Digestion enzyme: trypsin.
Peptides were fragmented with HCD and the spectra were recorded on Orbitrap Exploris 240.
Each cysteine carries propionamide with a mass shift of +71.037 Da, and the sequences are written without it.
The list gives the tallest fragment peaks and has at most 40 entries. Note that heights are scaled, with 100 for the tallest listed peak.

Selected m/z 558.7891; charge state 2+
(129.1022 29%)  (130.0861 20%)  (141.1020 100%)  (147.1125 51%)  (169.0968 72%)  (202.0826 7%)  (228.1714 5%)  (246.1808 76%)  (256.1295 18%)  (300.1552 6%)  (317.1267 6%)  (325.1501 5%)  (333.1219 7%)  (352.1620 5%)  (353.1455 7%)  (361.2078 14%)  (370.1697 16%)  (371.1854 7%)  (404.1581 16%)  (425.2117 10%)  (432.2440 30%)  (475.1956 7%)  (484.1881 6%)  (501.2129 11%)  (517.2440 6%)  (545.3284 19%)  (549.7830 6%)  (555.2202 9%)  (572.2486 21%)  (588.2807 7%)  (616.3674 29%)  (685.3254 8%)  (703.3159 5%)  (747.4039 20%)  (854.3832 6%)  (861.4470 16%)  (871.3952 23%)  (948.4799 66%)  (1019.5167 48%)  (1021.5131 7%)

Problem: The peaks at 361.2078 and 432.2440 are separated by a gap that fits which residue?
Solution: gap=71.0362; residue=alanine (A); residue mass=71.0371

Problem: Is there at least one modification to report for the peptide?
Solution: Modifications to report: none.

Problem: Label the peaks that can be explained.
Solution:
ion	m/z
y1	147.1125
y2	246.1808
y3	361.2078
y4	432.2440
y5	545.3284
y6	616.3674
y7	747.4039
y8	861.4470
y9	948.4799
y10	1019.5167
b2	169.0968
b3	256.1295
b4	370.1697
b5	501.2129
b6	572.2486
b7	685.3254
b9	871.3952
y1-H2O	129.1022
y1-NH3	130.0861
y2-H2O	228.1714
b4-H2O	352.1620
b4-NH3	353.1455
b5-NH3	484.1881
b6-NH3	555.2202
a2	141.1020
parent-H2O++	549.7830
internal SN	202.0826
internal IAD	300.1552
internal NMA	317.1267
internal SNM	333.1219
internal ASNM	404.1581

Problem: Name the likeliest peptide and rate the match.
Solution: PASNMAIADVK
How sure: 99%

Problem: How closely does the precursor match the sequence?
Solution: The m/z should be 558.7895 in theory, so the error is -0.8 ppm.